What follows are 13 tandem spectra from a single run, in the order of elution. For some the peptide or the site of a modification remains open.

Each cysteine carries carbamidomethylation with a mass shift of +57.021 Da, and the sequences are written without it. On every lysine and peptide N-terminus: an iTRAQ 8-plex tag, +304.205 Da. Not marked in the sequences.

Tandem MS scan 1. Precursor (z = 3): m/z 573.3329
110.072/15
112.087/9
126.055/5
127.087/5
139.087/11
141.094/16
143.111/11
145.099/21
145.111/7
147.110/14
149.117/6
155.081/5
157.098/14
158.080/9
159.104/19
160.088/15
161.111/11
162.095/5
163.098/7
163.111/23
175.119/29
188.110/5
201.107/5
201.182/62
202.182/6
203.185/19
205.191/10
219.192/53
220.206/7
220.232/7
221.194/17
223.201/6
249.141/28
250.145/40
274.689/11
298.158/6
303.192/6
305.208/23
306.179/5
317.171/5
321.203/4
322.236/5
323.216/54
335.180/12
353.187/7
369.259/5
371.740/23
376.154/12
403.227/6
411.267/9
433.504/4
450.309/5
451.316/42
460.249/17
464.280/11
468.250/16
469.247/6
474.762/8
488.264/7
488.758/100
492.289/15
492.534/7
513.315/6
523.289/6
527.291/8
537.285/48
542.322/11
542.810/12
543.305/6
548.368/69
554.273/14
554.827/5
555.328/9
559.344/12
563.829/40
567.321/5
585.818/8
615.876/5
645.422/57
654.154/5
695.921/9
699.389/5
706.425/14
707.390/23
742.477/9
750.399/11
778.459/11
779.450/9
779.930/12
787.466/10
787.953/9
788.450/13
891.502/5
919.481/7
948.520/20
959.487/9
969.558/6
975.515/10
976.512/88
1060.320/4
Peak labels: 451.316 y(1) +K | 548.368 y(2) +P | 274.689 y(2)^2 | 645.422 y(3) +P | 323.216 y(3)^2 | 742.477 y(4) +P | 371.740 y(4)^2 | 403.227 b(5)^2 | 919.481 b(7) +GG | 460.249 b(7)^2 | 976.512 b(8) +G | 488.758 b(8)^2 | 537.285 b(9)^2 +P | 585.818 b(10)^2 +P | 959.487 b(8)-NH3 | 948.520 a(8) | 567.321 precursor-H2O^3 | 112.087 imm. R-NH3
Interpretation: RASGEGGGPPPK, 0.95
Species: Penaeus vannamei

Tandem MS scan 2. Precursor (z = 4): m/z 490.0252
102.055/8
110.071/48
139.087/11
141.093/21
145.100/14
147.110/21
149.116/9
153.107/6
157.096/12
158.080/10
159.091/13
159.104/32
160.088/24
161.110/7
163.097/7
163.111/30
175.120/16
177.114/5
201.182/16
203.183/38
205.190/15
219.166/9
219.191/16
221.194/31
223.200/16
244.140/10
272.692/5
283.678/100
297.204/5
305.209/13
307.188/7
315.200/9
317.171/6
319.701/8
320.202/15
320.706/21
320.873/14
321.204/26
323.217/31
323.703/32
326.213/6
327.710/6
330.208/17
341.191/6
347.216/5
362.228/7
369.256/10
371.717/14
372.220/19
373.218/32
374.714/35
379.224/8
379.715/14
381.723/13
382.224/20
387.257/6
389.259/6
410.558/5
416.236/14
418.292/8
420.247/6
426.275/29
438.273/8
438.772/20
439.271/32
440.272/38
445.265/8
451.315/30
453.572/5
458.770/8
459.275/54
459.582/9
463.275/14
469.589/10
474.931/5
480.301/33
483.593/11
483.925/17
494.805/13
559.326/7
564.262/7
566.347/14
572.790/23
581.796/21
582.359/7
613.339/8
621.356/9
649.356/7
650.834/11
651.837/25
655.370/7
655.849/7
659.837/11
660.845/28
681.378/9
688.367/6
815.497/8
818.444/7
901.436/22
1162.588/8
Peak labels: 451.315 y(1) +K | 582.359 y(2) +M | 369.256 b(1)^2 +K | 426.275 b(2)^2 +N | 494.805 b(3)^2 +H | 330.208 b(3)^3 | 559.326 b(4)^2 +E | 373.218 b(4)^3 | 416.236 b(5)^3 +E | 688.367 b(6)^2 +E | 102.055 imm. E | 110.071 imm. H | 305.209 whole tag
Interpretation: KNHEEEMK, 0.90
Species: Homo sapiens

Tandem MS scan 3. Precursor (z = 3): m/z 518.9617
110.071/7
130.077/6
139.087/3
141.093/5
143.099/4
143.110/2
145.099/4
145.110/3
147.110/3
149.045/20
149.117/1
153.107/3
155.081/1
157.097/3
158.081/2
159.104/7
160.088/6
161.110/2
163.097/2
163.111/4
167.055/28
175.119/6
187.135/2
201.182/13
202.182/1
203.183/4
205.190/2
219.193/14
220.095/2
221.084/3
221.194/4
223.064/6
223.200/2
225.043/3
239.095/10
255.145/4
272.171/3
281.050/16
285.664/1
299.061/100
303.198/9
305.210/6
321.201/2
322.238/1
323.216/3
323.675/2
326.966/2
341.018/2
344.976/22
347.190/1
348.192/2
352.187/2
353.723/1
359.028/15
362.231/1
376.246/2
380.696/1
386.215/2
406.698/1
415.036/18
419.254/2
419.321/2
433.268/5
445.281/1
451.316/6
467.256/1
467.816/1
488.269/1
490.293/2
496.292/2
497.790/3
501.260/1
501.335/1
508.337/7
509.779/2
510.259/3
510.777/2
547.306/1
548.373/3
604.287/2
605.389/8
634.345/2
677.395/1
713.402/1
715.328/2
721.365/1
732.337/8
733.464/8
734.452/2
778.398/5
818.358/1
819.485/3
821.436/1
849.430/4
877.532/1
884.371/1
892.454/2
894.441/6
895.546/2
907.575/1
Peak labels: 451.316 y(1) +K | 508.337 y(2) +G | 605.389 y(3) +P | 303.198 y(3)^2 | 353.723 y(4)^2 +T | 362.231 b(1) +G | 721.365 b(6) | 778.398 b(7) +G | 849.430 b(8) +A | 488.269 b(3)-H2O | 821.436 a(8) | 305.210 whole tag
Interpretation: GSGGTGGATPGK, 0.90
Species: Penaeus vannamei

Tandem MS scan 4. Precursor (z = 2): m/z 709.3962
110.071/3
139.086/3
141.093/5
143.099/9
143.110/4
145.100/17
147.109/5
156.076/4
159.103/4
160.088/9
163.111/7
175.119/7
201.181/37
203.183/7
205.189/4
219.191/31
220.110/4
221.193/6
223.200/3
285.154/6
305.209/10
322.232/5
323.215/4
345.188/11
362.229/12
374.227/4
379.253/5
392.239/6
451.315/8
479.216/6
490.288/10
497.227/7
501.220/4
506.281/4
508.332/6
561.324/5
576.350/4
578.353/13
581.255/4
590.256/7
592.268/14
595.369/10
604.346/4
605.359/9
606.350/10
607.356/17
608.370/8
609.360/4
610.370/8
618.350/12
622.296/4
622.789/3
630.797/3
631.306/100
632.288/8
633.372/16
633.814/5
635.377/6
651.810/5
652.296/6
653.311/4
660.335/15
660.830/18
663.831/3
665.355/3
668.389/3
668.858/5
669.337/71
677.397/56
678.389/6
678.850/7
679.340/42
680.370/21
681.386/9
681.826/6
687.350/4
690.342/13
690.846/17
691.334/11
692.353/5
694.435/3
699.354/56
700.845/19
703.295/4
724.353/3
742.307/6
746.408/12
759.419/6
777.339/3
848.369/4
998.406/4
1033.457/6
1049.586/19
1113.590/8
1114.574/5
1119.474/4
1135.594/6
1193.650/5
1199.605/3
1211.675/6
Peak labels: 451.315 y(1) +K | 508.332 y(2) +G | 595.369 y(3) +S | 694.435 y(4) +V | 392.239 b(1) +S | 506.281 b(2) +N | 653.311 b(3) +M[+15.9949] | 724.353 b(4) +A | 578.353 y(3)-NH3 | 677.397 y(4)-NH3 | 374.227 y(5)-H2O^2 | 759.419 b(5)-CH4SO | 305.209 whole tag
Interpretation: SNM[+15.9949]AVSGK, 0.90

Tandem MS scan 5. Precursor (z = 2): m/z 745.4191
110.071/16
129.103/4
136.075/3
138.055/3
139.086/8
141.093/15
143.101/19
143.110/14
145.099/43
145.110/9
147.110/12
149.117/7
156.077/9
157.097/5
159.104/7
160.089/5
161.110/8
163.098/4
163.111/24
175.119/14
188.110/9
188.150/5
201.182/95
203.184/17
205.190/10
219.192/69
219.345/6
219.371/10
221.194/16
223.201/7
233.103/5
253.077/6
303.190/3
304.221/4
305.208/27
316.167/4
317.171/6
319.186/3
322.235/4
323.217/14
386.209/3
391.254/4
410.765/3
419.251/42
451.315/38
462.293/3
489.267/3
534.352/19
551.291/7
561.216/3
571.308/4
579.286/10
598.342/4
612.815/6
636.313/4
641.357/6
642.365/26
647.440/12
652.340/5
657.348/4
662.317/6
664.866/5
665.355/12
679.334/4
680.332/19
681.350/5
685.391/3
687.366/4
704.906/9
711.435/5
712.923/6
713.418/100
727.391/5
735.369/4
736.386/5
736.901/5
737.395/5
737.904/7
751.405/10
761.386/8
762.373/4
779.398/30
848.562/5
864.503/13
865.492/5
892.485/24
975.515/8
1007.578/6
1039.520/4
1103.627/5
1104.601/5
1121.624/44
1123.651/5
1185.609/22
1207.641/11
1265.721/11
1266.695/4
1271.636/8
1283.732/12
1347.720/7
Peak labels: 451.315 y(1) +K | 598.342 y(2) +M[+15.9949] | 711.435 y(3) +I | 419.251 b(1) +N | 579.286 b(2) +C | 680.332 b(3) +T | 779.398 b(4) +V | 892.485 b(5) +I | 1039.520 b(6) +M[+15.9949] | 534.352 y(2)-CH4SO | 647.440 y(3)-CH4SO | 1007.578 y(6)-CH4SO | 662.317 b(3)-H2O | 761.386 b(4)-H2O | 762.373 b(4)-NH3 | 975.515 b(6)-CH4SO | 391.254 a(1) | 551.291 a(2) | 652.340 a(3) | 751.405 a(4) | 713.418 precursor-CH4SO^2 | 736.901 precursor-NH3^2
Interpretation: NCTVIM[+15.9949]K, 0.99
Species: Penaeus vannamei

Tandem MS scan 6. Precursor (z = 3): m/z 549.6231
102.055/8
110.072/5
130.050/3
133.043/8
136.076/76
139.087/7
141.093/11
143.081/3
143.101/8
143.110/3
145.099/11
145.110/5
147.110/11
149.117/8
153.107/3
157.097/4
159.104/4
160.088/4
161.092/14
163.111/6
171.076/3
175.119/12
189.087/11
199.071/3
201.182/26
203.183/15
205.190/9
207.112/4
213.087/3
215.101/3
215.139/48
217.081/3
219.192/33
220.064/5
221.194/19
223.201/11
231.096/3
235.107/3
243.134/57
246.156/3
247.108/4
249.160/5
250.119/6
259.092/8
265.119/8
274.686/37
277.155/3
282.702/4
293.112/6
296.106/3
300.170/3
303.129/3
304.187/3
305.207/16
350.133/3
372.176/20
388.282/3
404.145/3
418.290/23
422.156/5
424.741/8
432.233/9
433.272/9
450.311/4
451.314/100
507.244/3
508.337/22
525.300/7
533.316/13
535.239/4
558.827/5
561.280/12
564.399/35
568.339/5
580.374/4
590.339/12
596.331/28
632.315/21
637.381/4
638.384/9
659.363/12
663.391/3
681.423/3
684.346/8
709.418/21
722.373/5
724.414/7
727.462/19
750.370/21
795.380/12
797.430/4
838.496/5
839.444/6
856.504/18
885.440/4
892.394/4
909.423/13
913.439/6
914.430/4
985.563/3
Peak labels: 451.314 y(1) +K | 274.686 y(2)^2 +P | 663.391 y(3) +D | 418.290 b(1) +L | 533.316 b(2) +D | 590.339 b(3) +G | 750.370 b(4) +C | 913.439 b(5) +Y | 722.373 a(4) | 885.440 a(5) | 350.133 internal YAD | 133.043 imm. C(cam) | 136.076 imm. Y | 305.207 whole tag
Interpretation: LDGCYADPK, 0.99
Species: Penaeus vannamei

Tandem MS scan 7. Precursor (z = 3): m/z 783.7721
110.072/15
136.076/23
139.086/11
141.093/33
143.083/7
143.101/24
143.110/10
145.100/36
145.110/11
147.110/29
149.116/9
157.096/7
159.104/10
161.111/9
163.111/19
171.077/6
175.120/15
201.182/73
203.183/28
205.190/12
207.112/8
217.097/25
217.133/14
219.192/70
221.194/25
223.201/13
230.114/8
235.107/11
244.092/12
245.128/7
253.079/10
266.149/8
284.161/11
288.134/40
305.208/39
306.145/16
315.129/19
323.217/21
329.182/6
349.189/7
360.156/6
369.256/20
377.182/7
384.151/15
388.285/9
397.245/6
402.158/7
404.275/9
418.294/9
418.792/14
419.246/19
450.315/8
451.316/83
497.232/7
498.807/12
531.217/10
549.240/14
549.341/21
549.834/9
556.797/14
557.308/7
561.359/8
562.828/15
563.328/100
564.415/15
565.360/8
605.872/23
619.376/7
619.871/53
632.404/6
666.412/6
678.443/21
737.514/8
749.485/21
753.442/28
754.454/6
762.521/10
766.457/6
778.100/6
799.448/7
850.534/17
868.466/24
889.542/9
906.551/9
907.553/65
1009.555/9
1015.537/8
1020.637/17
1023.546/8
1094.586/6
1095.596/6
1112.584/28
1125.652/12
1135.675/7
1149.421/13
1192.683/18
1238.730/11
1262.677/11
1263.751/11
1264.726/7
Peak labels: 451.316 y(1) +K | 565.360 y(2) +N | 666.412 y(3) +T | 753.442 y(4) +S | 737.514 b(1) +K | 369.256 b(1)^2 | 418.792 b(2)^2 +V | 498.807 b(3)^2 +C | 1125.652 b(4) +E | 563.328 b(4)^2 | 1238.730 b(5) +I | 619.871 b(5)^2 | 1094.586 y(7)-NH3 | 778.100 precursor-NH3^3 | 1095.596 y(7)-NH3 13C
Interpretation: KVCEIPFNSTNK, 0.90

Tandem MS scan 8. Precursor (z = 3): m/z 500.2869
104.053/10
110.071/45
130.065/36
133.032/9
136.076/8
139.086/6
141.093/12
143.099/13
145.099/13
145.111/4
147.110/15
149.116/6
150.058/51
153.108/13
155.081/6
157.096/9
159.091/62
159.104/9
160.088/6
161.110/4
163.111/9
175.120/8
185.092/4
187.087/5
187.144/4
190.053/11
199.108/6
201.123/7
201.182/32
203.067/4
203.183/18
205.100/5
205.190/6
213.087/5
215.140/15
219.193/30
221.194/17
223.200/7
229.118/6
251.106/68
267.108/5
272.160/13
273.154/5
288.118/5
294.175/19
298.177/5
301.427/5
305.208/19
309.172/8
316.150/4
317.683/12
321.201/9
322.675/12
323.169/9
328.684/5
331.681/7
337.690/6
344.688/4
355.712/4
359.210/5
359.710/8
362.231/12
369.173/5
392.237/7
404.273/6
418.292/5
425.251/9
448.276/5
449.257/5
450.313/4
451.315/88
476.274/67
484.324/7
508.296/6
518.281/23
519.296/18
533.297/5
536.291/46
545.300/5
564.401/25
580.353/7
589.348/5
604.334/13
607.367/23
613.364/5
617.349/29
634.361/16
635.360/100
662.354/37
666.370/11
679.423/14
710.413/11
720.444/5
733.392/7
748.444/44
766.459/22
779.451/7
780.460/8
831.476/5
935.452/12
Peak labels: 451.315 y(1) +K | 564.401 y(2) +L | 679.423 y(3) +D | 766.459 y(4) +S | 362.231 b(1) +G | 476.274 b(2) +N | 662.354 b(3) +W | 733.392 b(4) +A | 935.452 b(6) +SD | 748.444 y(4)-H2O | 448.276 a(2) | 634.361 a(3) | 316.150 internal SDL | 159.091 imm. W
Interpretation: GNWASDLK, 0.99
Species: Penaeus vannamei

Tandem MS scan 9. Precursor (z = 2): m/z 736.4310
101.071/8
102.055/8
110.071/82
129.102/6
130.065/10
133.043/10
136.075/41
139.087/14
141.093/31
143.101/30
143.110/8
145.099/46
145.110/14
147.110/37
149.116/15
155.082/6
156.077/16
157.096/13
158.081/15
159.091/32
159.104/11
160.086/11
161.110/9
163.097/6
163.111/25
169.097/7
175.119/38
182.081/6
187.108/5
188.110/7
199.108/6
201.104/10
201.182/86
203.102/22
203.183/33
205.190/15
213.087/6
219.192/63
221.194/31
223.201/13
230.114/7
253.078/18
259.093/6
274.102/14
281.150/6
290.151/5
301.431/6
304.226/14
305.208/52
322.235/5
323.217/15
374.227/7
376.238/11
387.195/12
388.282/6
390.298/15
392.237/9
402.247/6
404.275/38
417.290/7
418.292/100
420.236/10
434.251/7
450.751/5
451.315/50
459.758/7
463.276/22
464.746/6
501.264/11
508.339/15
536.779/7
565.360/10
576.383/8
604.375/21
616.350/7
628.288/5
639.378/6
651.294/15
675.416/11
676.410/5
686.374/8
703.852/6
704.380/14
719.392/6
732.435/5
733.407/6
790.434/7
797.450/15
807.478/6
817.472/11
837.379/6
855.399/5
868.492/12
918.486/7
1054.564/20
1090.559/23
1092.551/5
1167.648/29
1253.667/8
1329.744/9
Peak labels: 451.315 y(1) +K | 508.339 y(2) +G | 639.378 y(3) +M | 797.450 y(5) +GT | 868.492 y(6) +A | 1054.564 y(7) +W | 418.292 b(1) +L | 604.375 b(2) +W | 675.416 b(3) +A | 732.435 b(4) +G | 390.298 a(1) | 576.383 a(2) | 159.091 imm. W
Interpretation: LWAGTMGK, 0.99
Species: Penaeus vannamei

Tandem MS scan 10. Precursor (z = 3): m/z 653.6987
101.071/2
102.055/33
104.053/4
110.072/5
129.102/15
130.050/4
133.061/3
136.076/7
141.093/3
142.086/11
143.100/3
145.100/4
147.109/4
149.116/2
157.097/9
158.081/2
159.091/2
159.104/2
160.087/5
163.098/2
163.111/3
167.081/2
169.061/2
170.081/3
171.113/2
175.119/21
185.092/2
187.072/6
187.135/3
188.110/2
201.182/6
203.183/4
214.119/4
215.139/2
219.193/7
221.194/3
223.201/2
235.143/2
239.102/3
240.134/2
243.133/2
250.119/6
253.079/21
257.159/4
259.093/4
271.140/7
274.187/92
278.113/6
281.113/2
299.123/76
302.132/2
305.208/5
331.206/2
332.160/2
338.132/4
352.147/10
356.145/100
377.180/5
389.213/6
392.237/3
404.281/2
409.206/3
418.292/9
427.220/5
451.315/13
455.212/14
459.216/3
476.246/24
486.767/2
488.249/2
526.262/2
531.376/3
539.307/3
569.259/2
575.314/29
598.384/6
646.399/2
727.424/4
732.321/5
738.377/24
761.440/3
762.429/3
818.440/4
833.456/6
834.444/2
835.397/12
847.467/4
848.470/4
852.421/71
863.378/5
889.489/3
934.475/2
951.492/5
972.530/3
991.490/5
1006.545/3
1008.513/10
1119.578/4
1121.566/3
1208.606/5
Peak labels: 451.315 y(1) +K | 598.384 y(2) +F | 727.424 y(3) +E | 418.292 b(1) +I | 531.376 b(2) +I | 646.399 b(3) +D | 818.440 b(5) +GD | 889.489 b(6) +A | 1119.578 b(8) +TE | 972.530 b(7)-H2O | 102.055 imm. E | 305.208 whole tag
Interpretation: IIDGDATEIEFK, 0.90
Species: Penaeus vannamei

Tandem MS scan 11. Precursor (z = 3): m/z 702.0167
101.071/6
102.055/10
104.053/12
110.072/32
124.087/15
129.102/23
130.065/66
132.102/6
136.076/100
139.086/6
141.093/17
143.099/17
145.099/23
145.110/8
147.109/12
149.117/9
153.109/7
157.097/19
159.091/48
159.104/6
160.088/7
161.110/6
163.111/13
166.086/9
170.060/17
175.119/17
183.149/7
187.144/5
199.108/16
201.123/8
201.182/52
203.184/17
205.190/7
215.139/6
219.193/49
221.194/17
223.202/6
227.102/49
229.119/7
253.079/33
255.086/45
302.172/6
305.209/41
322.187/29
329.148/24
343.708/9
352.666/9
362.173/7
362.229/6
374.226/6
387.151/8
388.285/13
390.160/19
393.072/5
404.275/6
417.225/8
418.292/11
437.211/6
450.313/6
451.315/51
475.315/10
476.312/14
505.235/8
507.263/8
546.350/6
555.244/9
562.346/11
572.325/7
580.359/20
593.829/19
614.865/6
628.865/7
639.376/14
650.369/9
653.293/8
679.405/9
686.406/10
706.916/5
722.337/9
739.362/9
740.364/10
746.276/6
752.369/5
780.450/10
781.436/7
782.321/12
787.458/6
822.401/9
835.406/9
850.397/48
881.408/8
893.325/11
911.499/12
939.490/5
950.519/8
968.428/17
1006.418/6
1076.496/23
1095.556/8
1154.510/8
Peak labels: 175.119 y(1) +R | 322.187 y(2) +F | 437.211 y(3) +D | 653.293 y(5) +TD | 782.321 y(6) +E | 881.408 y(7) +V | 968.428 y(8) +S | 1154.510 y(9) +W | 362.229 b(1) +G | 475.315 b(2) +L | 546.350 b(3) +A | 950.519 b(7) | 686.406 b(5)-H2O | 787.458 b(6)-CH4SO | 102.055 imm. E | 104.053 imm. M | 159.091 imm. W | 305.209 whole tag
Interpretation: GLAGTM[+15.9949]VWSVETDDFR, 0.90

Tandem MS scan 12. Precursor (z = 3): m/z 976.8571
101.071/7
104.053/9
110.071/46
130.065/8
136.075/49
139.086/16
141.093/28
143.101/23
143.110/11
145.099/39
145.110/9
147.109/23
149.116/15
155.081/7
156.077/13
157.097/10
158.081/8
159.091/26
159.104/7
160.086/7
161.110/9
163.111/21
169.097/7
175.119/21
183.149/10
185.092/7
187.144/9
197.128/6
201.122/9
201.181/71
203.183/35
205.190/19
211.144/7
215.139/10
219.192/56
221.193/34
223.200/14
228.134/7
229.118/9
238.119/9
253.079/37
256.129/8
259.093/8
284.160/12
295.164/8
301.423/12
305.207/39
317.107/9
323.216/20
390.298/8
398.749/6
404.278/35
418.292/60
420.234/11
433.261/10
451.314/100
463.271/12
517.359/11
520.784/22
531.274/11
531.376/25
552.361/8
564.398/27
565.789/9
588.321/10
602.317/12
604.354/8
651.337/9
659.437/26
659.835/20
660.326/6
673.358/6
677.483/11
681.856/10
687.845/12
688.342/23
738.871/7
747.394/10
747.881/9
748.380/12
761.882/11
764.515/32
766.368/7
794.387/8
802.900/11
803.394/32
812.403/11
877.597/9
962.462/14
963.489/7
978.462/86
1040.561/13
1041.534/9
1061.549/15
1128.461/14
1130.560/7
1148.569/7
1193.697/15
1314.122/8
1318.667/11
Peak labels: 451.314 y(1) +K | 564.398 y(2) +L | 677.483 y(3) +L | 764.515 y(4) +S | 877.597 y(5) +I | 1193.697 y(8) +SND | 418.292 b(1) +I | 531.376 b(2) +I | 659.437 b(3) +Q | 398.749 b(4)^2 +H | 463.271 b(5)^2 +E | 1040.561 b(6) +D | 520.784 b(6)^2 | 602.317 b(7)^2 +Y | 687.845 b(9)^2 +NG | 802.900 b(11)-H2O^2 | 803.394 b(11)-NH3^2 | 390.298 a(1) | 317.107 internal SND | 101.071 imm. Q | 110.071 imm. H | 136.075 imm. Y
Interpretation: IIQHEDYNGFTISNDISLLK, 0.50; or IIQHEDYNGFTLSNDISLLK, 0.35

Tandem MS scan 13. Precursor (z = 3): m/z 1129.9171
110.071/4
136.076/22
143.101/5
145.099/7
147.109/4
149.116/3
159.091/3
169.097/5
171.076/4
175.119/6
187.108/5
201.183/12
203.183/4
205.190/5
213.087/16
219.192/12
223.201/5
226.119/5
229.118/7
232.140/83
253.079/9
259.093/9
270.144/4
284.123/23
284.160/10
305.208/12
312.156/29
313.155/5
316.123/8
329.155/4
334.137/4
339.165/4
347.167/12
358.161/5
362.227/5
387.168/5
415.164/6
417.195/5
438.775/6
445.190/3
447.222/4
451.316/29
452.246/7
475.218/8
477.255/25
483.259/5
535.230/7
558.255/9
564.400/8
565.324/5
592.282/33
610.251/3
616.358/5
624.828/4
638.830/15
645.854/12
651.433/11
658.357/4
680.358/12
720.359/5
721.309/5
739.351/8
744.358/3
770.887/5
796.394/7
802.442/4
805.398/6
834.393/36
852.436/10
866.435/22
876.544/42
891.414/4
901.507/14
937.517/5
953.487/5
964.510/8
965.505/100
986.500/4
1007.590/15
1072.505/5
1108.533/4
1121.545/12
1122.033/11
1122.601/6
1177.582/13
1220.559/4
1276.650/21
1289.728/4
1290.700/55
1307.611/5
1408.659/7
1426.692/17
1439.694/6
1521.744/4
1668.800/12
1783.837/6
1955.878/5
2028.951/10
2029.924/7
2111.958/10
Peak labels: 451.316 y(1) +K | 564.400 y(2) +L | 651.433 y(3) +S | 876.544 y(5) +PQ | 438.775 y(5)^2 | 1007.590 y(6) +M | 1122.601 y(7) +D | 1290.700 y(9) +PA | 645.854 y(9)^2 | 452.246 b(1) +M[+15.9949] | 565.324 b(2) +I | 680.358 b(3) +D | 866.435 b(4) +W | 965.505 b(5) +V | 1177.582 b(7) +PD | 1276.650 b(8) +V | 616.358 b(3)-CH4SO | 802.442 b(4)-CH4SO | 901.507 b(5)-CH4SO | 284.123 internal PAD | 312.156 internal VPD | 358.161 internal VEE | 415.164 internal PADM | 417.195 internal TSVE | 445.190 internal SVEE | 475.218 internal PDVY | 136.076 imm. Y | 159.091 imm. W
Interpretation: M[+15.9949]IDWVPDVYTSVEELPADMPQSLK, 0.99
Species: Penaeus vannamei
Another precursor seems to contribute: GDDFLTSGTLDLWGMNGR (2+), giving 175.119 y(1) | 232.140 y(2) | 592.282 b(3) | 739.351 b(4) | 852.436 b(5) | 953.487 b(6) | 1426.692 b(11)

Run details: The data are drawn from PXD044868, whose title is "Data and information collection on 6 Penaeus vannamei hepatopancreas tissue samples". Source organism: Penaeus vannamei. The sample: material: hepatopancreas; treatment: white spot syndrome virus infection; time: 12 h post infection. The sample was digested using trypsin. Instrument: Q Exactive HF.